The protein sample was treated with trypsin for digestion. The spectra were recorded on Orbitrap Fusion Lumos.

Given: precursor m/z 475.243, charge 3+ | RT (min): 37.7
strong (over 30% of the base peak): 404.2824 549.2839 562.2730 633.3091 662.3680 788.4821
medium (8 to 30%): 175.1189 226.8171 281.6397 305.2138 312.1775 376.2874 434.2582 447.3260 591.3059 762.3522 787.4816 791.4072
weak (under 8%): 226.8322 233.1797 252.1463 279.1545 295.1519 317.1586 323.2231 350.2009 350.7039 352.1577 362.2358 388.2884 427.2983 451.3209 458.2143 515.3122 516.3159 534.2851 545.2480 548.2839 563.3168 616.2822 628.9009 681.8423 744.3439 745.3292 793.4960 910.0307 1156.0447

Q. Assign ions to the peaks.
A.
175.1189 y1 +R
312.1775 y2 +H
562.2730 y4 +SY
281.6397 y4++
633.3091 y5 +A
317.1586 y5++
762.3522 y6 +E
434.2582 b1 +[TMTpro]-E
549.2839 b2 +D
662.3680 b3 +L
791.4072 b4 +E
295.1519 y2-NH3
458.2143 y3-NH3
545.2480 y4-NH3
616.2822 y5-NH3
744.3439 y6-H2O
745.3292 y6-NH3
305.2138 cleaved tag

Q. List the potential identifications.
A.
1) [TMTpro]-EDLEASYHR, secure

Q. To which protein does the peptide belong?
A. beta-N-acetylhexosaminidase (bglX2, Q6MRE1), residues 314 to 322.

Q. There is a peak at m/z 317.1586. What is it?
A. The peak at m/z 317.1586 is the ion y5++, which here means the last 5 residues (ASYHR), charge 2+.